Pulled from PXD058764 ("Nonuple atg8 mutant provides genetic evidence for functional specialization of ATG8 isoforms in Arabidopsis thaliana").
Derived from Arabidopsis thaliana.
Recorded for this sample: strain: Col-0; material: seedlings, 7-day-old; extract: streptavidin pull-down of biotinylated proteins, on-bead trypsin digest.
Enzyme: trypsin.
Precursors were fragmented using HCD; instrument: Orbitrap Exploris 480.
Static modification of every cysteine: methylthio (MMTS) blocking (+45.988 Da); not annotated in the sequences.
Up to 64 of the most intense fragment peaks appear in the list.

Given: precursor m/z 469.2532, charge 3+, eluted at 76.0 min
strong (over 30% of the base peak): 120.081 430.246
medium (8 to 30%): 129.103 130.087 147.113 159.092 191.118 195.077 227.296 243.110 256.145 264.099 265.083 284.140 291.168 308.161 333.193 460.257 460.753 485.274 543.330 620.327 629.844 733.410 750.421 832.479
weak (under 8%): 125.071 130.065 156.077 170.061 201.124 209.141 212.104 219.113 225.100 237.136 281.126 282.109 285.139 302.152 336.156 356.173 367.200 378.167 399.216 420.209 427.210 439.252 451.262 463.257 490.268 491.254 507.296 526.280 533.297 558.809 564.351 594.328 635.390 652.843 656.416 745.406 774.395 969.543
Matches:
1. FAAFHVLSLEGSK | confident, 99%
Formula: C66H100N16O18
Precursor error: -1.7 ppm
Backbone bonds with an ion: 11 of 12
Residues whose order the peaks leave open: G11-S12
Peaks accounted for: 120.081 is immonium F; 129.103 is y1-H2O; 130.087 is y1-NH3; 147.113 is y1; 191.118 is a2; 219.113 is b2; 291.168 is y3; 302.152 is y6-NH3 2+; 356.173 is internal AFH; 420.209 is y4; 427.210 is internal AAFH; 463.257 is parent-H2O 3+; 485.274 is y9 2+; 533.297 is y5; 558.809 is y10 2+; 594.328 is y11 2+; 620.327 is y6; 629.844 is y12 2+; 733.410 is y7; 832.479 is y8; 969.543 is y9